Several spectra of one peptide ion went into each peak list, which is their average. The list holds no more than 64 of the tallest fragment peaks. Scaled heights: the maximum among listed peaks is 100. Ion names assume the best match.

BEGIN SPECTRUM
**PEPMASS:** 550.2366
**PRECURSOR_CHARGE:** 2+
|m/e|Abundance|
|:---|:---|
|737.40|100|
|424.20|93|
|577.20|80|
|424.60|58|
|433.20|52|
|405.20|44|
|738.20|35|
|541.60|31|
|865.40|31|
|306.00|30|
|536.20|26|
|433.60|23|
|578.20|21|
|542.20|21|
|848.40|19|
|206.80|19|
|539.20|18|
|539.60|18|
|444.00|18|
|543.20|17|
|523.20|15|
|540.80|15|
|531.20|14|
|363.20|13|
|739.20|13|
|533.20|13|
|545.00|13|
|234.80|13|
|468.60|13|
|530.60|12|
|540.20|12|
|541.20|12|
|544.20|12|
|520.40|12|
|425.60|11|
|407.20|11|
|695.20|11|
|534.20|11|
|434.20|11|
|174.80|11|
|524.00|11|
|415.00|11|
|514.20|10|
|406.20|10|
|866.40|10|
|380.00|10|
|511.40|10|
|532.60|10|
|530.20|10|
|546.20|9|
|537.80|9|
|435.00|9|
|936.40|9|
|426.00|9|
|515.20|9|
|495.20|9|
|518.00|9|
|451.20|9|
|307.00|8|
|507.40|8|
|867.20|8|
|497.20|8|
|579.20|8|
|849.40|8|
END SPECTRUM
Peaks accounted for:
  405.20 y3
  520.40 y4
  577.20 y5
  737.40 y6
  865.40 y7
  433.20 y7++
  936.40 y8
  363.20 b3
  523.20 b4
  695.20 b6
  424.20 y7-H2O++
  541.60 prec-H2O++
  406.20 y3 13C
  578.20 y5 13C
  866.40 y7 13C
Peptide call: YAQC(+57.02)GDVMR (near certain)
Molecular formula: C44H70N14O15S2
Theoretical neutral mass: 1098.4586 Da
Intensity explained: 43%
Cleavages seen: 6 of 8
Order not fixed by the main ion series: V7-R9

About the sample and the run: The sample derives from Danio rerio. The fragments were produced by CID. Expect fragment mass errors of up to 0.5 m/z.